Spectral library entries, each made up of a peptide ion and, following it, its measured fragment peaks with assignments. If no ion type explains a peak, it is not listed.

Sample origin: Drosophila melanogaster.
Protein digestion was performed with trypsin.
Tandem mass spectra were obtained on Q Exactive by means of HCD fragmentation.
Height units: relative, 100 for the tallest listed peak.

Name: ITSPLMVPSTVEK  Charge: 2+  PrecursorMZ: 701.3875
102.055[4.4] imm E;
104.053[3.2] imm M;
129.102[14.5] y1-H2O;
130.086[6.4] y1-NH3;
147.113[11.4] y1;
157.097[12.7] int. SP-CO;
161.092[2.8] int. TS-CO;
167.081[4.0] int. SP-H2O;
171.076[6.7] int. TS-H2O;
173.128[2.9] int. TV-CO;
183.149[33.1] int. PL-CO;
185.092[14.4] int. SP;
187.144[18.1] a2;
189.086[3.8] int. TS;
197.128[32.1] b2-H2O;
201.123[4.1] int. TV;
211.144[30.9] int. PL;
215.139[11.5] b2;
217.136[3.2] int. LM-CO;
245.131[4.9] int. LM;
258.144[7.8] y2-H2O;
268.128[9.6] int. TSP-H2O;
276.155[6.8] y2;
280.165[17.2] int. SPL-H2O;
284.160[17.1] b3-H2O;
286.139[6.1] int. TSP;
298.175[16.1] int. SPL;
342.184[20.7] int. PLM;
375.224[4.6] y3;
385.207[6.1] int. VPST;
399.225[2.9] b4;
429.216[9.7] int. SPLM;
441.253[8.2] int. PLMV;
476.274[5.1] y4;
514.249[10.9] int. PSTVE;
550.804[11.7] y10 2+;
563.302[3.1] y5;
585.314[4.3] y11-H2O 2+;
642.346[4.9] y6-H2O;
660.355[100.0] y6;
741.416[4.5] y7-H2O;
759.423[30.9] y7;
890.464[40.8] y8;
1003.549[14.4] y9;
1100.599[15.5] y10;
1187.630[6.5] y11
Estimated confidence: secure

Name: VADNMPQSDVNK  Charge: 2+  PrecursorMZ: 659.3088
101.071[3.6] imm Q;
129.103[20.5] y1-H2O;
130.087[4.3] y1-NH3;
143.118[20.3] a2;
147.113[13.3] y1;
171.113[22.3] b2;
187.073[3.0] int. AD;
198.087[3.0] int. QS-H2O;
214.118[3.0] int. VN;
216.098[12.3] int. QS;
226.118[19.1] int. PQ;
230.077[21.0] int. DN;
244.130[3.5] y2-NH3;
261.157[9.5] y2;
286.141[4.8] b3;
301.114[14.2] int. ADN;
313.150[3.0] int. PQS;
360.225[3.8] y3;
361.117[3.4] int. DNM;
383.154[4.6] b4-NH3;
400.183[10.5] b4;
428.178[17.1] int. PQSD;
432.153[3.4] int. ADNM;
527.246[10.5] int. PQSDV;
531.224[4.0] b5;
562.284[18.0] y5;
641.288[9.5] int. PQSDVN;
690.341[9.2] y6;
770.371[5.2] y7-NH3;
787.396[100.0] y7;
918.428[5.4] y8;
1147.505[8.8] y10
Estimated confidence: secure

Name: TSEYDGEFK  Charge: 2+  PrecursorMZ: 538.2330
101.108[7.6] imm K;
102.055[20.1] imm E;
120.081[12.5] imm F;
129.102[100.0] y1-H2O;
130.086[22.8] y1-NH3;
136.076[87.5] imm Y;
147.113[42.4] y1;
161.092[19.4] a2;
171.076[10.1] b2-H2O;
189.087[17.0] b2;
294.181[16.1] y2;
480.243[13.1] y4;
595.270[8.7] y5;
758.326[14.0] y6;
887.372[8.2] y7
Estimated confidence: secure